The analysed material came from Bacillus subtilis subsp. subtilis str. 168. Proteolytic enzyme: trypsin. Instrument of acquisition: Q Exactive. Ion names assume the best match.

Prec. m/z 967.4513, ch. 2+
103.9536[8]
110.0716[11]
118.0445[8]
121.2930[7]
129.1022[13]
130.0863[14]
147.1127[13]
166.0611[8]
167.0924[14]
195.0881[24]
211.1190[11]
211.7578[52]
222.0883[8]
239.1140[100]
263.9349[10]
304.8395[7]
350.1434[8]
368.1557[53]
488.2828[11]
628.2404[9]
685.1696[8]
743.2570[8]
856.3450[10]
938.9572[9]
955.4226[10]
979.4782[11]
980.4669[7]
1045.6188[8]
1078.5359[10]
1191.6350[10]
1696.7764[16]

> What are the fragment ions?
147.1127 -> y1; 488.2828 -> y4; 979.4782 -> y8; 1078.5359 -> y9; 1191.6350 -> y10; 239.1140 -> b2; 368.1557 -> b3; 628.2404 -> b5; 743.2570 -> b6; 856.3450 -> b7; 955.4226 -> b8; 129.1022 -> y1-H2O; 130.0863 -> y1-NH3; 350.1434 -> b3-H2O; 211.1190 -> a2; 110.0716 -> H immonium

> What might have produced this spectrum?
* THEMEDLVNTFENQVK [0.99]

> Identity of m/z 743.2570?
The annotation at m/z 743.2570 is b6, which stands for the first 6 residues (THEMED), charge 1+.